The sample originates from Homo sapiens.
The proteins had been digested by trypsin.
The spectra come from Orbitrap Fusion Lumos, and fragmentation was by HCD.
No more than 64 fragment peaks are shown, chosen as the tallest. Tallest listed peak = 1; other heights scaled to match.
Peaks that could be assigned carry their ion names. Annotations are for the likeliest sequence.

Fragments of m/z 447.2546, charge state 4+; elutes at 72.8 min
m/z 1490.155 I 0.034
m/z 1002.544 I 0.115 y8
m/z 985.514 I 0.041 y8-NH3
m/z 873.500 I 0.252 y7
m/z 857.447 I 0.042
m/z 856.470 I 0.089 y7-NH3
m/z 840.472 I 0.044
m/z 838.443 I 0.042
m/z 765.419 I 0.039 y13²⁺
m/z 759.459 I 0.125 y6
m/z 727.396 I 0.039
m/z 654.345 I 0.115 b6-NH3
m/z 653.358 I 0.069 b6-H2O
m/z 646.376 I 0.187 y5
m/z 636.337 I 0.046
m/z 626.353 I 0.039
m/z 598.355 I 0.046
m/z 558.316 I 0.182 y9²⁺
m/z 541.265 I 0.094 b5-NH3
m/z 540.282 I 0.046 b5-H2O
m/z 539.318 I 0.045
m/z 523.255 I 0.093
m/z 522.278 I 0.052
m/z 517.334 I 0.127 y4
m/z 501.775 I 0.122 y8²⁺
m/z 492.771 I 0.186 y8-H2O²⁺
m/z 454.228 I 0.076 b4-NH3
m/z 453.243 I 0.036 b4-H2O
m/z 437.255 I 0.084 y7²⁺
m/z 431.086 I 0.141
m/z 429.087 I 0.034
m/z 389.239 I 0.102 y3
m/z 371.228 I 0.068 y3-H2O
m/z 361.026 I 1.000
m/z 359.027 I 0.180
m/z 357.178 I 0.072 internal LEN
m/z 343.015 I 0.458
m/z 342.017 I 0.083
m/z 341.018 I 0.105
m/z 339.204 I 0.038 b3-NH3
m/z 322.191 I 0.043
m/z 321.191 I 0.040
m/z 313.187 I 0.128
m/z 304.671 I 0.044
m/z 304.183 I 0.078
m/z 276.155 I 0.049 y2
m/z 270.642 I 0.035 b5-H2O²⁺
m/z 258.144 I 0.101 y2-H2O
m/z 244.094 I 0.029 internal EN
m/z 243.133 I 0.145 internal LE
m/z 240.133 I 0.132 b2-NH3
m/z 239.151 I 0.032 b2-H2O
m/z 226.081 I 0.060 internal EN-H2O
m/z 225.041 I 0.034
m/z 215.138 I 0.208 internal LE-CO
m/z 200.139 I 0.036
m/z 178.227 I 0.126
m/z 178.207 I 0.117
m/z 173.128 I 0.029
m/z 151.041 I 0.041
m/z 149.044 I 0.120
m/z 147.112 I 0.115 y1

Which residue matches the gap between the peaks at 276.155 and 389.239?
The gap amounts to 113.084; the matching residue is leucine or isoleucine (L/I) at residue mass 113.084.

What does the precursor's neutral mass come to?
1784.989 Da. Working: subtract the proton mass 1.00728 from the m/z, then multiply by 4.

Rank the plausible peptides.
QKVDSLLENLEKIEK
Assignment confidence: high

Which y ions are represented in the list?
y1, y2, y3, y4, y5, y6, y7, y8, y9 and y13.